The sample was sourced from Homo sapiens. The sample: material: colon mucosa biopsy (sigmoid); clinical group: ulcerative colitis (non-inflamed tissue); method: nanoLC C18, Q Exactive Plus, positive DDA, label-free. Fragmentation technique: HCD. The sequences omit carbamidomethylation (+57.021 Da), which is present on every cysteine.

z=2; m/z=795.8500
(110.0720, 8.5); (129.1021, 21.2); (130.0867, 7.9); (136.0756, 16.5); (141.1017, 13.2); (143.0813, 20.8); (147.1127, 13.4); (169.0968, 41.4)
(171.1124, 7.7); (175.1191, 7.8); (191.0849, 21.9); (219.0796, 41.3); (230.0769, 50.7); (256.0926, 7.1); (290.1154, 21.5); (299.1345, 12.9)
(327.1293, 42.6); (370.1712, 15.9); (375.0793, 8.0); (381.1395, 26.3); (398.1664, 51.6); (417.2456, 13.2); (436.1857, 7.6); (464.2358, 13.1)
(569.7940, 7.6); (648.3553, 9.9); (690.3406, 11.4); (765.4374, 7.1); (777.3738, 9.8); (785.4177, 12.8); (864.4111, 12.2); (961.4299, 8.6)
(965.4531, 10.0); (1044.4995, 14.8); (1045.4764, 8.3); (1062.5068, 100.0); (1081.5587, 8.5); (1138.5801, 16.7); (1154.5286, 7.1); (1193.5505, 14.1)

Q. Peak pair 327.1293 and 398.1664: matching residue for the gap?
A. The step is 71.0371; alanine (A) has residue mass 71.0371 and matches it.

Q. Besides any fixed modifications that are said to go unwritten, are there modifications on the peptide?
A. None to report.

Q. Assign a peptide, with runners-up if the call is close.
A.
  DNPAMPTSSGSEGNVK (0.90)

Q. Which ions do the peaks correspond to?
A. y1 = 147.1127, y4 = 417.2456, y7 = 690.3406, y8 = 777.3738, y9 = 864.4111, y10 = 965.4531, y11 = 1062.5068, y12 = 1193.5505, b2 = 230.0769, b3 = 327.1293, b4 = 398.1664, y1-H2O = 129.1021, y1-NH3 = 130.0867, y11-H2O = 1044.4995, y11-NH3 = 1045.4764, b4-NH3 = 381.1395, a3 = 299.1345, a4 = 370.1712, int PA-CO = 141.1017, int PA = 169.0968